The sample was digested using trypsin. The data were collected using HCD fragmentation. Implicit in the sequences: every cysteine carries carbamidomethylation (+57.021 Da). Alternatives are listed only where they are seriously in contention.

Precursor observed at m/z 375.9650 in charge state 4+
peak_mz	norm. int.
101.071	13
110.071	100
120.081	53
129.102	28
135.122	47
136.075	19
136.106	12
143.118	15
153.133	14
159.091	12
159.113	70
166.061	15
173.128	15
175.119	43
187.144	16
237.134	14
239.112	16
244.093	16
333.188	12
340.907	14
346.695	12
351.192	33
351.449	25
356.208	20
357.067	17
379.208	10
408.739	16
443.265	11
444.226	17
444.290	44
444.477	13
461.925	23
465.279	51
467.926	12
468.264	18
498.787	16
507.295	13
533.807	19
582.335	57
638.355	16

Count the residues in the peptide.
Its length is 13 residues.

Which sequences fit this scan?
VHTPHLDRLVSAR
Confidence in the match: very high

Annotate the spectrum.
110.07: imm(H) | 175.12: y1 | 237.13: b2 | 333.19: y3 | 356.21: y9³⁺ | 408.74: y7²⁺ | 465.28: y8²⁺ | 467.93: y12³⁺ | 468.26: y12³⁺ 13C | 533.81: y9²⁺ | 582.34: y10²⁺

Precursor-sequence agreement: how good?
By calculation the m/z is 375.9653, which means an error of -0.8 ppm.